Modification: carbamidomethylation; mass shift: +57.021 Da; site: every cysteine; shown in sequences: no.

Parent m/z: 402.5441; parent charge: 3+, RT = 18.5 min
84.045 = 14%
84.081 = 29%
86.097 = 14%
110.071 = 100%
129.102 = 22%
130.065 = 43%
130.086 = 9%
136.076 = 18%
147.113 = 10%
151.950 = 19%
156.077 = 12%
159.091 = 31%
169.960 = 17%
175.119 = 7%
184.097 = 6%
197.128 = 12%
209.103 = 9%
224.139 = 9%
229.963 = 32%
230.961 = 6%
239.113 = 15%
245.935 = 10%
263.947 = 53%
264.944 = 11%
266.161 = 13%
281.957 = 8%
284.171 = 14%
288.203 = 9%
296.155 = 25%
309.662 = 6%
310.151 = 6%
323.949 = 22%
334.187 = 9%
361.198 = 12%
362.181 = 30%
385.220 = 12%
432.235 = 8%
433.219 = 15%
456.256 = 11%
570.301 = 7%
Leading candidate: QLHAWNATHK
Confidence: 0.99
Molecular formula: C54H80N18O14
Bonds covered: 5 of 9
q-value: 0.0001
Taxon: Escherichia coli
Order not fixed by the main ion series: Q1-W5
Marked peaks: y1 +K = 147.113, y2 +H = 284.171, y3 +T = 385.220, y4 +A = 456.256, y5 +N = 570.301, y1-18 = 129.102, y1-17 = 130.086, y2-18 = 266.161, b2-18 = 224.139, b3-18 = 361.198, b3-17 = 362.181, b4-18 = 432.235, b4-17 = 433.219, b5-18^2 = 309.662, b5-17^2 = 310.151, HA internal = 209.103, TH internal = 239.113, immonium Q-17 = 84.045, immonium K-17 = 84.081, immonium L/I = 86.097, immonium H = 110.071, immonium W = 159.091

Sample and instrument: Derived from Escherichia coli. The proteins had been digested by trypsin. Fragment spectra were generated by HCD and measured on Q Exactive.